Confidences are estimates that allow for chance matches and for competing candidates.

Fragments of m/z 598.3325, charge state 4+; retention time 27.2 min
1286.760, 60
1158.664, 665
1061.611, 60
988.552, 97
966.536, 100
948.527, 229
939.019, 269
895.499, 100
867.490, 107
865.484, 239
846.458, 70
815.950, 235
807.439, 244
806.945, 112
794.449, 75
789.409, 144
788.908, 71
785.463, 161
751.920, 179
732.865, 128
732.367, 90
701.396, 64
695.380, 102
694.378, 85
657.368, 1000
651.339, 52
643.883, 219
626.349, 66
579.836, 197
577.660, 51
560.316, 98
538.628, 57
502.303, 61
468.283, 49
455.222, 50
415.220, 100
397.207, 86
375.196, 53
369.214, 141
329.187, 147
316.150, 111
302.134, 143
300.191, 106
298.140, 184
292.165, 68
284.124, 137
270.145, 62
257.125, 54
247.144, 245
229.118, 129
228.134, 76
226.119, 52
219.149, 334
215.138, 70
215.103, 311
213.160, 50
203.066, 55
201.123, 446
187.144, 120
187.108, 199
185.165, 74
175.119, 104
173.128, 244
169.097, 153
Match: VDSLVFVQTDKPIYKPGQTVR
Match probability: 0.99
Monoisotopic mass: 2389.3005 Da
Matched intensity: 78%
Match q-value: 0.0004
Measured neutral mass: 2389.301 Da
Residues the ladder does not order: V1-D2, G17-V20
Peak annotations:
1286.760, 60 y11
1158.664, 665 y10
1061.611, 60 y9
988.552, 97 y17++
966.536, 100 unassigned
948.527, 229 y8
939.019, 269 y16++
895.499, 100 unassigned
867.490, 107 unassigned
865.484, 239 y15++
846.458, 70 unassigned
815.950, 235 y14++
807.439, 244 y14-NH3++
806.945, 112 y14-H2O++
794.449, 75 unassigned
789.409, 144 unassigned
788.908, 71 unassigned
785.463, 161 y7
751.920, 179 y13++
732.865, 128 unassigned
732.367, 90 unassigned
701.396, 64 y12++
695.380, 102 unassigned
694.378, 85 unassigned
657.368, 1000 y6
651.339, 52 unassigned
643.883, 219 y11++
626.349, 66 y16+++
579.836, 197 y10++
577.660, 51 unassigned
560.316, 98 y5
538.628, 57 unassigned
502.303, 61 KPIY internal
468.283, 49 unassigned
455.222, 50 unassigned
415.220, 100 b4
397.207, 86 b4-H2O
375.196, 53 unassigned
369.214, 141 unassigned
329.187, 147 y6++
316.150, 111 DSL internal
302.134, 143 b3
300.191, 106 SLV internal
298.140, 184 DSL-H2O internal
292.165, 68 YK internal
284.124, 137 b3-H2O
270.145, 62 unassigned
257.125, 54 unassigned
247.144, 245 VF internal
229.118, 129 unassigned
228.134, 76 VQ internal
226.119, 52 unassigned
219.149, 334 VF-CO internal
215.138, 70 unassigned
215.103, 311 b2
213.160, 50 LV internal
203.066, 55 DS internal
201.123, 446 SL internal
187.144, 120 unassigned
187.108, 199 a2
185.165, 74 LV-CO internal
175.119, 104 y1
173.128, 244 SL-CO internal
169.097, 153 unassigned

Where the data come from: The specimen is from Ursus arctos arctos. The sample: material: blood plasma (EDTA); extract: 50K MWCO filter permeate. Proteins were subjected to digestion with trypsin. Fragment spectra were generated by HCD and measured on Q Exactive HF.